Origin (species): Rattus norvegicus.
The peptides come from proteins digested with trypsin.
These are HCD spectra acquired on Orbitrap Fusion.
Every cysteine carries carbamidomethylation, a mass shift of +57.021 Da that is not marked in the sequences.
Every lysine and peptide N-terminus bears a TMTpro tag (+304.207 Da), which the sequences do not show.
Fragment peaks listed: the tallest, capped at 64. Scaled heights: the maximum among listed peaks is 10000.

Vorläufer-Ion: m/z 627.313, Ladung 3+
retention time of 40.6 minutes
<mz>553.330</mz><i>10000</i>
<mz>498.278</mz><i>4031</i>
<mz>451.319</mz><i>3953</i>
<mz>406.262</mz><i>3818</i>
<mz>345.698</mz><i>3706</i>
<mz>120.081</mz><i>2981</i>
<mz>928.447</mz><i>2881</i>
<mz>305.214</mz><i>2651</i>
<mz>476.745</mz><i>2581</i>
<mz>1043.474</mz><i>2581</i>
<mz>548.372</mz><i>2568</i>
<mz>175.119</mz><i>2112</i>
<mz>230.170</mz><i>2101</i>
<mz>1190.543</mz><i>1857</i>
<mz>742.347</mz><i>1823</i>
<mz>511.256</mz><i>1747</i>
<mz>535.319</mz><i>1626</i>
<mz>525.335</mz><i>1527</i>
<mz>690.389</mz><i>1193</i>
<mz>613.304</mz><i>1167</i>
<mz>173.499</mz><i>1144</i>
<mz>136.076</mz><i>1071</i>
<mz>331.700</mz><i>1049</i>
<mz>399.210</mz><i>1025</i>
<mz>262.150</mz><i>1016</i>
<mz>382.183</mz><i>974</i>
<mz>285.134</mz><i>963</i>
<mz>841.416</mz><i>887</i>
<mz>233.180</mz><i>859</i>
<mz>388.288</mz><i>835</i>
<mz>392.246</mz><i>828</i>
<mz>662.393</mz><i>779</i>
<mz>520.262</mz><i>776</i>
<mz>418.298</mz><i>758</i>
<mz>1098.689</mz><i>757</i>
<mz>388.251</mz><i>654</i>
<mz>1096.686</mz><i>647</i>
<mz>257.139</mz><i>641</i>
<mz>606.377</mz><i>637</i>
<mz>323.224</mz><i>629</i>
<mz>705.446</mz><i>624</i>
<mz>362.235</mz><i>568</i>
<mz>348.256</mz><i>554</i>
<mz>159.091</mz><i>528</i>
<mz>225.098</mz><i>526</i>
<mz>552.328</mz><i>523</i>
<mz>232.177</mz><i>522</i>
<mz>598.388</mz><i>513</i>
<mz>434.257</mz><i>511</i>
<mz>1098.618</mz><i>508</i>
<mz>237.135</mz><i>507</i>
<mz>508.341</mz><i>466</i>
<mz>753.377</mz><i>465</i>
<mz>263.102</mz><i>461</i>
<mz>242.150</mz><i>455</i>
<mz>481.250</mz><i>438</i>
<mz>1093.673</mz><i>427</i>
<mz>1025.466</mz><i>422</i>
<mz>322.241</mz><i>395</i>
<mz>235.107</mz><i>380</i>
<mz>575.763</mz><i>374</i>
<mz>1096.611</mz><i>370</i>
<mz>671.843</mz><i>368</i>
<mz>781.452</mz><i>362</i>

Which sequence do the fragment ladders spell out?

The precursor ion at m/z 627.313 carries charge 3+, so its neutral mass is 1878.917 Da.

y ladder as read from the C-terminus, with water plus a proton (19.018) as the base:
y1 175.119: +156.101 = R
y2 262.150: +87.031 = S
y3 399.210: +137.060 = H
y4 498.278: +99.068 = V
y5 613.304: +115.026 = D
y6 742.347: +129.043 = E
y7 841.416: +99.069 = V
y8 928.447: +87.031 = S
y9 1043.474: +115.027 = D
y10 1190.543: +147.069 = F
Beyond the last y ion, up to the whole peptide (MH+): 689.38 = a gap (residues unknown)

Here is the b series, read from the N-terminus and starting from a proton (1.007):
b1 406.262: +405.255 = T with the terminal +304.21
b2 553.330: +147.068 = F
b3 690.389: +137.059 = H

The spectrum matches TFHFDSVEDVHSR, whose calculated mass is 1878.919 Da.

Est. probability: 99%
Annotated peaks: 175.12 y1; 262.15 y2; 399.21 y3; 498.28 y4; 613.30 y5; 742.35 y6; 841.42 y7; 928.45 y8; 1043.47 y9; 1190.54 y10; 406.26 b1; 553.33 b2; 690.39 b3; 345.70 b3^2+; 476.75 b5^2+; 520.26 b6^2+; 382.18 y3-NH3; 481.25 y4-NH3; 1025.47 y9-H2O; 535.32 b2-H2O; 511.26 b6-H2O^2+; 525.34 a2; 662.39 a3; 225.10 internal HS; 235.11 internal FD-CO; 237.14 internal VH; 257.14 internal FH-CO; 263.10 internal FD; 285.13 internal FH; 120.08 imm F; 305.21 tag ion